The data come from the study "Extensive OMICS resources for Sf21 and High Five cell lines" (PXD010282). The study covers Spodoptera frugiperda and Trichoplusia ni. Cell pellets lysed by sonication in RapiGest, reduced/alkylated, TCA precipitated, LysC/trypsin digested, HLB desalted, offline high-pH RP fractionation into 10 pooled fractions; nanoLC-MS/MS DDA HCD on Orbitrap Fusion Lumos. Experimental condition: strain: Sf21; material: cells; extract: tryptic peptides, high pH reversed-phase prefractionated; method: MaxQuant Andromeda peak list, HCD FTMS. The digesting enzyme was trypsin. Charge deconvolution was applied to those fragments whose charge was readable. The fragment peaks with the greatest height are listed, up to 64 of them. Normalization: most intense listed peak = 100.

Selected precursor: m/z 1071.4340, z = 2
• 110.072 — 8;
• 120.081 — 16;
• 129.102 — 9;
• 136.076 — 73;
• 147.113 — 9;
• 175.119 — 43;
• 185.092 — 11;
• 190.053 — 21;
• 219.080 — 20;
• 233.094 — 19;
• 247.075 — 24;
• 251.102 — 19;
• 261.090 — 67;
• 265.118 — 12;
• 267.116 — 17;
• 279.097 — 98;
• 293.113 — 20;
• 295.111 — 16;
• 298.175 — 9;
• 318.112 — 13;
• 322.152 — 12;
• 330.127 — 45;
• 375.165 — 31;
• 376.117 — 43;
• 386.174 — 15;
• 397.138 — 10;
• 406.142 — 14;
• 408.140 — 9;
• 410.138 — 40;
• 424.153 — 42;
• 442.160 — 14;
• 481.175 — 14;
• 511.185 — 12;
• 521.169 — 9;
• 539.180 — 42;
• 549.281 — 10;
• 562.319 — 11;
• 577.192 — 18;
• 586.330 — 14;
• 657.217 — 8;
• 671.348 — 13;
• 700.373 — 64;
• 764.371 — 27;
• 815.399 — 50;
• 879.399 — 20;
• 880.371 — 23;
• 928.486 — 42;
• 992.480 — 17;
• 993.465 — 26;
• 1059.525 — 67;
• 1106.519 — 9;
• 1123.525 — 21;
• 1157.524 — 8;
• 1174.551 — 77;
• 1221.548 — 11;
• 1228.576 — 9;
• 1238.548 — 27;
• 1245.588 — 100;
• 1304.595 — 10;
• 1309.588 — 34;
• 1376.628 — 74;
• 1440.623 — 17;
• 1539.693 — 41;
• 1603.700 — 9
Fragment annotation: 136.076 -> imm Y | 175.119 -> y1 | 251.102 -> a2 | 279.097 -> b2 | 318.112 -> MAD internal | 322.152 -> y2 | 375.165 -> NLM(ox) internal | 376.117 -> DME internal | 406.142 -> MEY-H2O internal | 410.138 -> b3 | 424.153 -> MEY internal | 481.175 -> YMAD internal | 511.185 -> a4 | 521.169 -> b4-H2O | 539.180 -> b4 | 549.281 -> y4 | 586.330 -> y5-CH4SO | 700.373 -> y6-CH4SO | 764.371 -> y6 | 815.399 -> y7-CH4SO | 879.399 -> y7 | 928.486 -> y8-CH4SO | 992.480 -> y8 | 1059.525 -> y9-CH4SO | 1123.525 -> y9 | 1174.551 -> y10-CH4SO | 1238.548 -> y10 | 1245.588 -> y11-CH4SO | 1309.588 -> y11 | 1376.628 -> y12-CH4SO | 1440.623 -> y12 | 1539.693 -> y13-CH4SO | 1603.700 -> y13
Peptide matches:
1. YDMEYMADMLDNTNLM(ox)R (99%)
Formula: C88H136N22O32S4
Monoisotopic mass: 2140.8574 Da
Cleavages seen: 13 of 16
Measured neutral mass: 2140.853 Da